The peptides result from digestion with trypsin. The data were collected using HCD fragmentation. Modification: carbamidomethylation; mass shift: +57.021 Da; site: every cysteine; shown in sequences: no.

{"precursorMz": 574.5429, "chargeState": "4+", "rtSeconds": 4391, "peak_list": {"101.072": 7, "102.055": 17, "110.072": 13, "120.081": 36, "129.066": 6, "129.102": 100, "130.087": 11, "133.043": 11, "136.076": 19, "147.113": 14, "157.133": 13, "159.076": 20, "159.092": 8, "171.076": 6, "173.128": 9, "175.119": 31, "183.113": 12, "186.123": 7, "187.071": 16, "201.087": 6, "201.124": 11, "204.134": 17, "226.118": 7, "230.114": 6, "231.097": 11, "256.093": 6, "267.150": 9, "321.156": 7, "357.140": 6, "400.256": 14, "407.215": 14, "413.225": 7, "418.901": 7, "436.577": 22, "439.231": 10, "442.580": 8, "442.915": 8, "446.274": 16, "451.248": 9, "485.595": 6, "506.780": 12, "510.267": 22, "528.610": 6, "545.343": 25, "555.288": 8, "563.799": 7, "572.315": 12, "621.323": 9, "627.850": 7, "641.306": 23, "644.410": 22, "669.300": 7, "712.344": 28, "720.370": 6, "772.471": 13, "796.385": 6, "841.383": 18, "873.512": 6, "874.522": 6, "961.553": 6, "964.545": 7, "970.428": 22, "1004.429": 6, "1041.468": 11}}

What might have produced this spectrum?
RRLEEEAKNKAEEAMATYR
Probability: 99%
Alternatives: none in contention

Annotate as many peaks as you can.
175.119 = y1, 439.231 = y3, 510.267 = y4, 641.306 = y5, 321.156 = y5++, 712.344 = y6, 841.383 = y7, 970.428 = y8, 1041.468 = y9, 407.215 = b6++, 506.780 = b8++, 563.799 = b9++, 627.850 = b10++, 418.901 = b10+++, 442.580 = b11+++, 485.595 = b12+++, 528.610 = b13+++, 555.288 = b9-NH3++, 102.055 = imm E, 136.076 = imm Y, 442.915 = b11+++ M+1

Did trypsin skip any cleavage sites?
Missed after R1, R2, K8 and K10; count 4.

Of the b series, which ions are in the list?
b6, b8, b9, b10, b11, b12 and b13.

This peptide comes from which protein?
Rho GTPase-activating protein 45 (ARHGAP45, Q92619), residues 449 to 467.

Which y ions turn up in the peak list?
y1, y3, y4, y5, y6, y7, y8 and y9.